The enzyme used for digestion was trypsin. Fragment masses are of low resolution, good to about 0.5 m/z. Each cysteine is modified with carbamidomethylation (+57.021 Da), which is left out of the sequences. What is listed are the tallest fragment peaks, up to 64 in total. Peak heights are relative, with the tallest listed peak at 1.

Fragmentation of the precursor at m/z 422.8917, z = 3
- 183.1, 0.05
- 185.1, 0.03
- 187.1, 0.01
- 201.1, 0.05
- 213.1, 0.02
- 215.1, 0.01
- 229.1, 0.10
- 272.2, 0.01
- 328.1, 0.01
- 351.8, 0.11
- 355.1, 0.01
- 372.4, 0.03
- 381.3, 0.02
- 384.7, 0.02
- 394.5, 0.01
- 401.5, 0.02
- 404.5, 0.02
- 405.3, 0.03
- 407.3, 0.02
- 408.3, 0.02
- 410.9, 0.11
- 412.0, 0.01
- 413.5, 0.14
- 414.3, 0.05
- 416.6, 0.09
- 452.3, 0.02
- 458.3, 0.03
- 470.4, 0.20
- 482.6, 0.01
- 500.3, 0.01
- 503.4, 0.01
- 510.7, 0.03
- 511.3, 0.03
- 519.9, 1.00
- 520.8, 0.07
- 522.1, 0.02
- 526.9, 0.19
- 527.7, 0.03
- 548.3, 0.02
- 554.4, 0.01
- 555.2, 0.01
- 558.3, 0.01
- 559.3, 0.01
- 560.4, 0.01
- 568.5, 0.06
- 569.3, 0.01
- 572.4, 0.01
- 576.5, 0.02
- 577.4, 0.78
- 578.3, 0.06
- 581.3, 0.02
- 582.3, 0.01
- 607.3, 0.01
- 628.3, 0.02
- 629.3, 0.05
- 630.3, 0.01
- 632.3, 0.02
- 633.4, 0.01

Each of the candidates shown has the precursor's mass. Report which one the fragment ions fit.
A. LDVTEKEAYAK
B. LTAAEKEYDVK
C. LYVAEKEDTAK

A fits best.

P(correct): 99%
Identified fragments: 519.9 = y9(2+) | 577.4 = y10(2+) | 470.4 = y8(2+) | 410.9 = y7-18(2+) | 229.1 = b2 | 408.3 = b7(2+)